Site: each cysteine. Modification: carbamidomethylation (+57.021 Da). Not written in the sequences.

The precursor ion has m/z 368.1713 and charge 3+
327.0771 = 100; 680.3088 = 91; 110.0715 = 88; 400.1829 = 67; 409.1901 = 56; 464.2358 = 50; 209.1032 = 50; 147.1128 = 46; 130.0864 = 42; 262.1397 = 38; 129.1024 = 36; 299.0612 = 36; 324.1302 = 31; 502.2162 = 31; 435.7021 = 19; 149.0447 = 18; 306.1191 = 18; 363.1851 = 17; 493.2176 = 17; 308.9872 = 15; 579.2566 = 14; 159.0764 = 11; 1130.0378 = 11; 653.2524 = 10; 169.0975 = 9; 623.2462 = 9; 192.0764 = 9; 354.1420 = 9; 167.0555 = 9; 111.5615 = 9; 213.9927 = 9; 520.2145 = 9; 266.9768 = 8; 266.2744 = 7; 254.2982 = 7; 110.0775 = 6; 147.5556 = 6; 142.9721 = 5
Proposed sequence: VDAHTDTTDK
How sure: near certain, 99%
Other possibilities: n/a
Chemical formula: C44H71N13O20
Calculated mass: 1101.4938 Da
Precursor mass error: -1.6 ppm
Bonds covered: 8 of 9
Source protein: Guanidino acid hydrolase, mitochondrial (AGMAT, Q9BSE5)
Organism: Homo sapiens
Observed mass: 1101.492 Da
Residues the ladder does not order: D2-A3
Assigned peaks: {"680.3088": "y6+", "110.0715": "Imm-H", "400.1829": "y7-H2O++", "409.1901": "y7++", "464.2358": "y4+", "209.1032": "internal-AH", "147.1128": "y1+", "130.0864": "y1-NH3+", "262.1397": "y2+", "129.1024": "y1-H2O+", "324.1302": "internal-DAH", "502.2162": "y9++", "435.7021": "y8-H2O++", "363.1851": "y3+", "493.2176": "y9-H2O++", "579.2566": "y5+", "354.1420": "internal-HTD"}

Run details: This one is from Homo sapiens. Fragmentation type: HCD.